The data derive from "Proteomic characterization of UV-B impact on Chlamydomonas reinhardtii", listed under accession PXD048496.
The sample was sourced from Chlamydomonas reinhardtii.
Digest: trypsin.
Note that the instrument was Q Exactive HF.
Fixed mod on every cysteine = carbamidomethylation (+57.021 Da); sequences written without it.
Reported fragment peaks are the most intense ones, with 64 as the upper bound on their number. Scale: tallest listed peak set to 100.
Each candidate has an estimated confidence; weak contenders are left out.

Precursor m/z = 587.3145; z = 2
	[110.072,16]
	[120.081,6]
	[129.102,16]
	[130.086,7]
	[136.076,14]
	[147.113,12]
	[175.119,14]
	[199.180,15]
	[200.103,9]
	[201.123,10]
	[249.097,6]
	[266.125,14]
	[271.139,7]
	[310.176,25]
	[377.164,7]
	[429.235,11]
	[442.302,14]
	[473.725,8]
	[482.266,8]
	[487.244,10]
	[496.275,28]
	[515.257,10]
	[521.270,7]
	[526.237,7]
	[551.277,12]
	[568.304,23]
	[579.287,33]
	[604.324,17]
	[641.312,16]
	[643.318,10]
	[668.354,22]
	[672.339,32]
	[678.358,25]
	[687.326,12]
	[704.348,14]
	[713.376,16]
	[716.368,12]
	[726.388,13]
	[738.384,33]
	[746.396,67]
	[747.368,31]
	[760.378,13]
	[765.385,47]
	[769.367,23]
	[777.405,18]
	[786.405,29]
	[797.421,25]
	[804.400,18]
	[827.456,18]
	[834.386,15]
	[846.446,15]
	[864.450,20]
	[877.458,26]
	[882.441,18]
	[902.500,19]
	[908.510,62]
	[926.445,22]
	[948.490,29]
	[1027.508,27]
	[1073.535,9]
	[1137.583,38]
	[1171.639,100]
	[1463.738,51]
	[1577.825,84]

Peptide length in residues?
Peptide length = 10 residues.

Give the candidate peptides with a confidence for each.
HQAELVSVYK (confidence 0.99)

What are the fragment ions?
110.072 imm. H, 129.102 y1-H2O, 130.086 y1-NH3, 136.076 imm. Y, 147.113 y1, 249.097 b2-NH3, 266.125 b2, 310.176 y2, 429.235 int ELVS, 496.275 y4, 579.287 b5, 678.358 b6, 747.368 b7-H2O, 765.385 b7, 846.446 b8-H2O, 864.450 b8, 908.510 y8, 1027.508 b9

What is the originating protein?
Uncharacterized protein (CHLRE_06g300550v5, A0A2K3DQY7), residues 592 to 601.

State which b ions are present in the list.
b2, b5, b6, b7, b8 and b9.